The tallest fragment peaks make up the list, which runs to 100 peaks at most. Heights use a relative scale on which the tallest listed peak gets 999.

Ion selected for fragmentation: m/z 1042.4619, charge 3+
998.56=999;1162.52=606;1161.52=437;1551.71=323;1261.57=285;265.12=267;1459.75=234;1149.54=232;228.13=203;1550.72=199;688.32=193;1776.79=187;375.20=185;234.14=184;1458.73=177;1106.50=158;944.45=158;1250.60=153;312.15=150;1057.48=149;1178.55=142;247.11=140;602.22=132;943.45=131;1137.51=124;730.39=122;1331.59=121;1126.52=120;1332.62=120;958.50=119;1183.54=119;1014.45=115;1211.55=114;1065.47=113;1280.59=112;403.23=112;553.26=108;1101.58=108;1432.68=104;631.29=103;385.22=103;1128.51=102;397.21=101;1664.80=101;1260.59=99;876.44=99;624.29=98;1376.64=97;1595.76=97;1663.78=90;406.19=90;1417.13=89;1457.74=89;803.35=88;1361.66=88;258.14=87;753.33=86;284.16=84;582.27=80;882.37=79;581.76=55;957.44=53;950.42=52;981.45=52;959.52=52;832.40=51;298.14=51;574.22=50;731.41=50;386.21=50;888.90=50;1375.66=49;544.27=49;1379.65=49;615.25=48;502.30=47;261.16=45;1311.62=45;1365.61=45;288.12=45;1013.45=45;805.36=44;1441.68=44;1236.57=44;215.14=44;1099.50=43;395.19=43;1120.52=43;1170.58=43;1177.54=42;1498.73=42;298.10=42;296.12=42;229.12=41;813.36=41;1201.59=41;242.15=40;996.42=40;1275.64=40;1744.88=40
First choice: EYPDVTFC(cam)TVHPGWADTPAVEEAFGDSK [high, 99%]
PTMs: carbamidomethylation on C8 | Molecular formula: C140H197N33O47S | Monoisotopic mass: 3124.3760 Da | Precursor error: -3.9 ppm | Bonds covered: 16 of 27 | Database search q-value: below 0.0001 | Protein's organism: Phaeodactylum tricornutum
Ions assigned: {"234.14": "y_2", "265.12": "a_2", "288.12": "ADT internal", "312.15": "PDV internal", "397.21": "PAVE internal", "406.19": "y_4", "553.26": "y_5", "624.29": "y_6", "753.33": "y_7", "803.35": "y_15-17^2", "882.37": "y_8", "888.90": "y_17^2", "957.44": "y_18^2", "981.45": "y_9", "1057.48": "y_20^2", "1128.51": "y_21-18^2", "1137.51": "y_21^2", "1149.54": "y_11", "1250.60": "y_12", "1261.57": "y_23^2", "1365.61": "y_13", "1417.13": "y_26^2", "1776.79": "y_17"}

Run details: Species of origin: Phaeodactylum tricornutum. Conditions of this sample: material: cells. The proteins were cleaved with trypsin. Recorded on Q Exactive Plus.